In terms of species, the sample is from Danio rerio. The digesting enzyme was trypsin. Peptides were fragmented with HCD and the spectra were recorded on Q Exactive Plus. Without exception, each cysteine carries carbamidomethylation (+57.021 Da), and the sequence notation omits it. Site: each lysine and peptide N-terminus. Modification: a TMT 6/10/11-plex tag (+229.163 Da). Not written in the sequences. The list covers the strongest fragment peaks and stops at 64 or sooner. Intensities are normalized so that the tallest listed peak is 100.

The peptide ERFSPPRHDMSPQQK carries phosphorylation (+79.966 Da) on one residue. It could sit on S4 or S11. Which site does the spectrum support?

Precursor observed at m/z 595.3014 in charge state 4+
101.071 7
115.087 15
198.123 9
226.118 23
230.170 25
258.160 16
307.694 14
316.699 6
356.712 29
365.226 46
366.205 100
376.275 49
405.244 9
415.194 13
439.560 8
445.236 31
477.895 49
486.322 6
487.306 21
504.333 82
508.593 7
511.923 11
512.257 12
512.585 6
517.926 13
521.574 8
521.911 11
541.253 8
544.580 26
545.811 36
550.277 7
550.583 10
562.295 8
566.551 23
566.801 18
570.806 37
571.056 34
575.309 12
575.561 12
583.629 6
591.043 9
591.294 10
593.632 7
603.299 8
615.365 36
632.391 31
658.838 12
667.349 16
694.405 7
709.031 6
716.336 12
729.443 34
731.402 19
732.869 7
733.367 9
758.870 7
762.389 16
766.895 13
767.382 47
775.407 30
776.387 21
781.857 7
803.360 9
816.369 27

The answer is S4, corresponding to ERFS[Phospho]PPRHDMSPQQK. The evidence from b4++ at 415.194, b9+++ at 477.895 and y11++ at 775.407 fits S4 and not S11.

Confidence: confident
Peak assignments:
- b4-H3PO4++, 366.205
- y2+, 504.333
- b9+++, 477.895
- y1+, 376.275
- y4++, 365.226
- p-H3PO4++++, 570.806
- y3-NH3+, 615.365
- y4+, 729.443
- p-H3PO4++++ isotope, 571.056
- y3+, 632.391
- y11++, 775.407
- y4-NH3++, 356.712
- b11-H2O++, 816.369
- cleaved tag, 230.170
- internal PQ, 226.118
- b11-H3PO4++, 776.387
- y2-NH3+, 487.306
- b4-H3PO4+, 731.402
- b9-H3PO4++, 667.349
- b2++, 258.160
- y11-NH3++, 766.895
- b4++, 415.194
- b9++, 716.336
- b10+++ isotope, 521.911
- y8-H2O++, 591.294
- b11+++, 550.583
- b10-H3PO4++ isotope, 733.367
- internal PQ-CO, 198.123
- p-NH3++++, 591.043
- internal PPRHD, 603.299
- b10+++, 521.574
- b10++, 781.857
- b10-H3PO4++, 732.869
- imm. Q, 101.071
- y3++, 316.699
- y2-H2O+, 486.322